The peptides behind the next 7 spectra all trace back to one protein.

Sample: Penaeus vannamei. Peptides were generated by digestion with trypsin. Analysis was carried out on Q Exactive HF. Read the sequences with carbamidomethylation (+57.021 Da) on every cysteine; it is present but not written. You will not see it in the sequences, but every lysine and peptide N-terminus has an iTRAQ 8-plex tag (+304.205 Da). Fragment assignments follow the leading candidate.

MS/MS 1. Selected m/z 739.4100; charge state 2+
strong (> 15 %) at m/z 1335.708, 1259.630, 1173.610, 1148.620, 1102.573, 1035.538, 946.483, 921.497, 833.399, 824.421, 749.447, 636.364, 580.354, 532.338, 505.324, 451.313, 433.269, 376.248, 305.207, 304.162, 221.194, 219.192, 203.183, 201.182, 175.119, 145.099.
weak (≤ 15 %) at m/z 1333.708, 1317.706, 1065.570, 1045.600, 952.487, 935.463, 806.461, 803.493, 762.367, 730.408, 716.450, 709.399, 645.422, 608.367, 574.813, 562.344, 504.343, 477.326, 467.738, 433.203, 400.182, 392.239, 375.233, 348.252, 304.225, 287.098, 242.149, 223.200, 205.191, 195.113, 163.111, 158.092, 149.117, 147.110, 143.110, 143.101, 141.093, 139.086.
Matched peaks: 175.119 y1+ +R, 304.162 y2+ +E, 433.203 y3+ +E, 762.367 y6+ +SLE, 833.399 y7+ +A, 946.483 y8+ +L, 1102.573 y10+ +GV, 376.248 b1+ +A, 433.269 b2+ +G, 532.338 b3+ +V, 645.422 b4+ +L, 803.493 b6+ +AS, 158.092 y1-NH3+, 348.252 a1+, 504.343 a3+, 730.408 p-H2O++
Candidates:
1) AGVLASLEEER - 0.99

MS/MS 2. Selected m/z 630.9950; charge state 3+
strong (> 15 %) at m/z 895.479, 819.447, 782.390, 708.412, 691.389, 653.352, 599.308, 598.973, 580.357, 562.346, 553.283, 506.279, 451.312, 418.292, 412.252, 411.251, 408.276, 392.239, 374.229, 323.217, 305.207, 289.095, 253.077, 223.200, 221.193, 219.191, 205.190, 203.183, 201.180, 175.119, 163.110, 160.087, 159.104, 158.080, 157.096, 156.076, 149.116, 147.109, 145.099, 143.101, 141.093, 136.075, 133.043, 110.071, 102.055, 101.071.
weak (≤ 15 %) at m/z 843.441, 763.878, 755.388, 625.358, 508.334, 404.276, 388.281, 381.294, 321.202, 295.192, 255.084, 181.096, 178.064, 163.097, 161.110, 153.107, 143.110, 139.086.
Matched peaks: 451.312 y1+ +K, 580.357 y2+ +E, 708.412 y3+ +Q, 392.239 b1+ +S, 506.279 b2+ +N, 653.352 b3+ +F, 782.390 b4+ +E, 895.479 b5+ +L, 562.346 y2-H2O+, 691.389 y3-NH3+, 819.447 y4-NH3+, 625.358 a3+, 101.071 Imm-Q, 102.055 Imm-E, 133.043 Imm-C(cam), 305.207 tag ion
Candidates:
1) SNFELCQQEK - 0.99

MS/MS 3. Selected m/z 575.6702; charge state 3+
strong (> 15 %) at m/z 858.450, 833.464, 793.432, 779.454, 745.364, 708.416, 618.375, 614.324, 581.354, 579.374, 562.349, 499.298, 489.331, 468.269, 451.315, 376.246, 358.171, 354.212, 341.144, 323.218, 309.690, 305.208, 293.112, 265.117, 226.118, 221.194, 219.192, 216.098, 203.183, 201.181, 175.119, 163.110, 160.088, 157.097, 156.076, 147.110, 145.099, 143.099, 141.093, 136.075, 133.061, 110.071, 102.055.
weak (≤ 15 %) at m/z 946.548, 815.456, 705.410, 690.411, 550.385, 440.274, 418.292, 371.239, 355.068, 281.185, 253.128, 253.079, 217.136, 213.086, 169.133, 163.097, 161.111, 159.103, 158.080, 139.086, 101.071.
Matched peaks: 451.315 y1+ +K, 579.374 y2+ +Q, 708.416 y3+ +E, 779.454 y4+ +A, 376.246 b1+ +A, 489.331 b2+ +L, 618.375 b3+ +E, 705.410 b4+ +S, 833.464 b5+ +Q, 946.548 b6+ +L, 562.349 y2-NH3+, 690.411 y3-H2O+, 815.456 b5-H2O+, 101.071 Imm-Q, 102.055 Imm-E
Candidates:
1) ALESQLAEQK - 0.99

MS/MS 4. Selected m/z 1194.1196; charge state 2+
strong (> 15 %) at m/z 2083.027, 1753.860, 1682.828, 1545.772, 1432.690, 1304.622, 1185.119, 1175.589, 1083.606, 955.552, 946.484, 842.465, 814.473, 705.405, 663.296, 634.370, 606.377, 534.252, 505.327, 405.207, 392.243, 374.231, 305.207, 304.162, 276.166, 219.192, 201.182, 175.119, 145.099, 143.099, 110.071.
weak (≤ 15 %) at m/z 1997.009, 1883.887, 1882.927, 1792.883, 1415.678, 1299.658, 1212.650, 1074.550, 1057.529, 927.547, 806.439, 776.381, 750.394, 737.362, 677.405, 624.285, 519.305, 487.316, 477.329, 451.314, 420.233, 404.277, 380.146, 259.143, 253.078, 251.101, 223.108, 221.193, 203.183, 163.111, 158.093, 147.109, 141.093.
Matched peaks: 175.119 y1+ +R, 276.166 y2+ +T, 405.207 y3+ +E, 534.252 y4+ +E, 663.296 y5+ +E, 776.381 y6+ +L, 946.484 y8+ +GL, 1074.550 y9+ +Q, 1175.589 y10+ +T, 1304.622 y11+ +E, 1432.690 y12+ +Q, 1545.772 y13+ +L, 1682.828 y14+ +H, 1753.860 y15+ +A, 1882.927 y16+ +E, 392.243 b1+ +S, 505.327 b2+ +L, 634.370 b3+ +E, 705.405 b4+ +A, 842.465 b5+ +H, 955.552 b6+ +L, 1083.606 b7+ +Q, 1212.650 b8+ +E, 806.439 b12++, 158.093 y1-NH3+, 259.143 y2-NH3+, 1057.529 y9-NH3+, 1415.678 y12-NH3+, 487.316 b2-H2O+, 477.329 a2+, 606.377 a3+, 814.473 a5+, 1185.119 p-H2O++, 110.071 Imm-H
Candidates:
1) SLEAHLQETQGLLEEETR - 0.99

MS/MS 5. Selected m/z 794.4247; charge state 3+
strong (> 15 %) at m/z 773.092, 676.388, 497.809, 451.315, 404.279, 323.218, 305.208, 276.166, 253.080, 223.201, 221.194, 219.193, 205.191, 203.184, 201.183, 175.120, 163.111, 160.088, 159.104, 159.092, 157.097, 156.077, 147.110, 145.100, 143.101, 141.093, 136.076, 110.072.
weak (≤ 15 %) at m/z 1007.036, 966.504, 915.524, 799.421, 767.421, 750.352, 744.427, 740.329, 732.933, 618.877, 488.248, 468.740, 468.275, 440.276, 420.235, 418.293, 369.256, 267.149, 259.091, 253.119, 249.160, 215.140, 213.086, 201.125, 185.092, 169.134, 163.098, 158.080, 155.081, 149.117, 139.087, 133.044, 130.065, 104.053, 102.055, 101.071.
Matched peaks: 175.120 y1+ +R, 276.166 y2+ +T, 369.256 b1++ +K, 497.809 b3++ +QE, 618.877 b5++ +LE, 676.388 b6++ +D, 732.933 b7++ +I, 915.524 b10++ +LHD, 488.248 y4-CH4SO+, 740.329 y6-CH4SO+, 966.504 y8-CH4SO+, 750.352 y12-NH3++, 773.092 p-CH4SO+++, 101.071 Imm-Q, 102.055 Imm-E, 104.053 Imm-M, 110.072 Imm-H
Candidates:
1) KQELEDILHDM(+15.99)ETR - 0.99

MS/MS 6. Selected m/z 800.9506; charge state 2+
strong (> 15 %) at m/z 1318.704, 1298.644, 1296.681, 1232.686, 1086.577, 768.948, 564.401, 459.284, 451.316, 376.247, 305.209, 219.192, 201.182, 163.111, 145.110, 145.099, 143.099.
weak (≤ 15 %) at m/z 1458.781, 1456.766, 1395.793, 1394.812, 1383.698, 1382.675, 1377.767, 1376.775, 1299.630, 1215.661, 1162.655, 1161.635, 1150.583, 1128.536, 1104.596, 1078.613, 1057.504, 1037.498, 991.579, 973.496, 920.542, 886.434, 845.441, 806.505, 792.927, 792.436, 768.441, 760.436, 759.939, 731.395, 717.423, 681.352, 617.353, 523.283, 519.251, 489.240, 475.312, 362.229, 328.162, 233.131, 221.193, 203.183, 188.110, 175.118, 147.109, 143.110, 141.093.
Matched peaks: 451.316 y1+ +K, 564.401 y2+ +L, 806.505 y4+ +NQ, 920.542 y5+ +N, 991.579 y6+ +A, 1078.613 y7+ +S, 376.247 b1+ +A, 523.283 b2+ +M(+15.99), 681.352 b4+ +SA, 1037.498 b7+ +NNQ, 1150.583 b8+ +L, 459.284 b2-CH4SO+, 617.353 b4-CH4SO+, 731.395 b5-CH4SO+, 845.441 b6-CH4SO+, 973.496 b7-CH4SO+, 1086.577 b8-CH4SO+, 768.948 p-CH4SO++, 792.436 p-NH3++, 305.209 tag ion
Candidates:
1) AM(+15.99)SANNQLK - 0.99

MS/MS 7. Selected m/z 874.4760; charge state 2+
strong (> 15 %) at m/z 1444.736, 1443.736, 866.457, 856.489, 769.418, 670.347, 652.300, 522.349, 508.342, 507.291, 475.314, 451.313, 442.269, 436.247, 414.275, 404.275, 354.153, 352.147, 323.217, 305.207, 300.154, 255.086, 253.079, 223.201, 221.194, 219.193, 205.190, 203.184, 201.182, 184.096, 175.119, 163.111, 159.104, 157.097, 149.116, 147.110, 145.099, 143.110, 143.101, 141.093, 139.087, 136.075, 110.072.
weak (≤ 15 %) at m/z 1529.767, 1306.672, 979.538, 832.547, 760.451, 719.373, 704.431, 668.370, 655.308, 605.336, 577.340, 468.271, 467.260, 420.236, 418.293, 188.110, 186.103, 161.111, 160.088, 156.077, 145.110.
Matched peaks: 451.313 y1+ +K, 508.342 y2+ +G, 668.370 y3+ +C, 769.418 y4+ +T, 1306.672 y8+, 442.269 b1+ +H, 605.336 b2+ +Y, 719.373 b3+ +N, 866.457 b4+ +F, 979.538 b5+ +L, 414.275 a1+, 577.340 a2+, 110.072 Imm-H, 136.075 Imm-Y
Candidates:
1) HYNFLTCGK - 0.99

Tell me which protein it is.
Putative myosin heavy chain, non-muscle-like (C7M84_023302, A0A3R7MQU7).

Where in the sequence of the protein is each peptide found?
HYNFLTCGK (27-35), AGVLASLEEER (301-311), KQELEDILHDMETR (446-459), AMSANNQLK (832-840), SLEAHLQETQGLLEEETR (841-858), SNFELCQQEK (991-1000), ALESQLAEQK (1065-1074).

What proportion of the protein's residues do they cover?
That is 81 of 1500 residues, so 5%.